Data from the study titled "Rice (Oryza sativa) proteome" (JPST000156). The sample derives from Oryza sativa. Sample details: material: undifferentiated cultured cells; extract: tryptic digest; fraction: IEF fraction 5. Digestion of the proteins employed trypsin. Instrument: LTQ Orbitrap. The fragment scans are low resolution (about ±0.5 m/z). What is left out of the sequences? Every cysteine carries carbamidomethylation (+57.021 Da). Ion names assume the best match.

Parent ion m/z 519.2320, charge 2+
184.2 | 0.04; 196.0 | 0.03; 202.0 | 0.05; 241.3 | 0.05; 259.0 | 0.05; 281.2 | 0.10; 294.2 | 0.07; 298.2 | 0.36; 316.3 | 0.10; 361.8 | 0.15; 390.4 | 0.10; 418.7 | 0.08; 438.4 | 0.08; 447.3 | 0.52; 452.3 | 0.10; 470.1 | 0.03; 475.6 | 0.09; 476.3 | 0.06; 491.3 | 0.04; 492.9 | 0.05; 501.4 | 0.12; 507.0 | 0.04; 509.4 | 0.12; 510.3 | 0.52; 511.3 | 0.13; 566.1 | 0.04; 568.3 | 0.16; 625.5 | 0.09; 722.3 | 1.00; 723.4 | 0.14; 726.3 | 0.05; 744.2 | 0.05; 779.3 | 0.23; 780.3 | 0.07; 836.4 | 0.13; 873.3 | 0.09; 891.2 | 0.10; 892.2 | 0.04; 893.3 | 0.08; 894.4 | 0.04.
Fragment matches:
ion	m/z
b3-H2O	184.2
b3	202.0
b4-H2O	241.3
b4	259.0
y2	294.2
b5-H2O	298.2
b5	316.3
y7++	361.8
y8++	390.4
y9++	418.7
y10++	447.3
b7-H2O	452.3
b7	470.1
y11++	475.6
b8-H2O	509.4
precursor-H2O++	510.3
b9-H2O	566.1
y5	568.3
y6	625.5
y7	722.3
y7 isotope	723.4
b10-H2O	726.3
b10	744.2
y8	779.3
y8 isotope	780.3
y9	836.4
b11-H2O	873.3
b11	891.2
b11 isotope	892.2
y10	893.3
y10 isotope	894.4
Proposed peptide: SGGGGPGGGCFK, 99%
PTMs: only the fixed ones; Chemical formula: C42H64N14O15S; Theoretical neutral mass: 1036.4396 Da; Precursor mass error: +9.5 ppm; Cleavages seen: 9 of 11; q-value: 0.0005